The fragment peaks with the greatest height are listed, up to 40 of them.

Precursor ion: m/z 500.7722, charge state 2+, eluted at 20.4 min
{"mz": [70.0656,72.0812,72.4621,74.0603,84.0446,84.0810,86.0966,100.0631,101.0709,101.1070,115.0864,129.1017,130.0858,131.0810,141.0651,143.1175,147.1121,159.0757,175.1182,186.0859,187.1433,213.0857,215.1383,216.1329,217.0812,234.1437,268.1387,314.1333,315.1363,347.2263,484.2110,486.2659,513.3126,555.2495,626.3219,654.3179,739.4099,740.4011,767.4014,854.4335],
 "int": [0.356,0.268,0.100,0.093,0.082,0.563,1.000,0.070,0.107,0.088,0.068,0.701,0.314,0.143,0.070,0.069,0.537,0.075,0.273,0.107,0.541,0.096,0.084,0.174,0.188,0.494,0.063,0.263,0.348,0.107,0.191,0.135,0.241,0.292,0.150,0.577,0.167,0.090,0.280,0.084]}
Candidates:
1. (-17.03)-QRTDAVLSK: almost certain, 99%
Modifications: cyclisation to pyroglutamate on the N-terminus
Calculated monoisotopic mass: 999.5349 Da
Precursor error: -5.1 ppm
Share of listed intensity explained: 68%
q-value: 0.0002
Source protein: Multidrug efflux system protein (NITMOv2_0025, A0A0K2G6J6)
Position in protein: 583-591
Species: Nitrospira moscoviensis
Assigned peaks:
147.1121 y1
234.1437 y2
347.2263 y3
268.1387 b2
484.2110 b4
555.2495 b5
654.3179 b6
767.4014 b7
854.4335 b8
129.1017 y1-H2O
130.0858 y1-NH3
216.1329 y2-H2O
215.1383 y4-NH3^2+
84.0446 a1
626.3219 a6
739.4099 a7
217.0812 internal-TD
72.0812 V immonium
74.0603 T immonium
84.0810 K-NH3 immonium
86.0966 L/I immonium
101.0709 Q immonium
101.1070 K immonium

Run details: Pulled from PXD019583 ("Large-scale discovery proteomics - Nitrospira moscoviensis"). This one is from Nitrospira moscoviensis. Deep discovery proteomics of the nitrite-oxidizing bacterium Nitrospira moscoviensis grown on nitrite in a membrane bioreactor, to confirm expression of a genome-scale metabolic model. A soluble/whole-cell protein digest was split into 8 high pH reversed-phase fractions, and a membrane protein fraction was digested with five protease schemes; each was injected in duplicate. Experimental condition: run type: fraction series; strain: M-1; genome: NZ_CP011801.1; material: cells; medium: NOB mineral salts medium with nitrite; setting: membrane bioreactor, steady state; extract: soluble protein fraction, high pH reversed-phase fractionated; fraction: high pH fraction 2. Digestion enzyme: trypsin. Mass spectrometer used: Q Exactive.